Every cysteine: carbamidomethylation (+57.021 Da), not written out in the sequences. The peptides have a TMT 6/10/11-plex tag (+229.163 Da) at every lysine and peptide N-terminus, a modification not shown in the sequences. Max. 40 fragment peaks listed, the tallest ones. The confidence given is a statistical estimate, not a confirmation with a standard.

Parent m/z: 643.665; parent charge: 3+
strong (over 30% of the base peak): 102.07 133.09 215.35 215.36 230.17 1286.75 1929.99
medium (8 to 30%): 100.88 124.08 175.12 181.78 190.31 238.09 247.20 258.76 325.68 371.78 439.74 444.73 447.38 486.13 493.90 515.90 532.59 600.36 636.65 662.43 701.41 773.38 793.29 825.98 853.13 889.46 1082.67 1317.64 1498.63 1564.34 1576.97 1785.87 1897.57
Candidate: LQETPQDCSGGPVRR
Confidence: highly likely
PTMs: only the fixed ones; Molecular formula: C76[13C]4H134N25[15N]O27S; Theoretical neutral mass: 1927.9737 Da; Matched intensity: 17%; Bonds covered: 4 of 14; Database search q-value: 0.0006; Organism: Homo sapiens; Order not fixed by the main ion series: L1-E3, P5-D7, C8-R14
Assignments: 175.12 y1+; 444.73 y8++; 600.36 b3+; 701.41 b4+; 230.17 whole tag

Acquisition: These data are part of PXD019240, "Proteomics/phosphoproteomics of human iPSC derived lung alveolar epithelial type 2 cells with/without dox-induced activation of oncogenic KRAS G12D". The specimen is from Homo sapiens. Recorded for this sample: strain: iPSC line with NKX2-1 GFP and SFTPC tdTomato reporters; material: iPSC-derived alveolar epithelial type 2 cells; genotype: doxycycline-inducible KRAS G12D in AAVS1; extract: whole proteome; tmt mix: doxycycline vs vehicle. Digestion of the proteins employed trypsin. The measurements were made on Q Exactive HF-X. These are deconvoluted peaks, so an ion of higher charge, the precursor included, can appear at its 1+ m/z.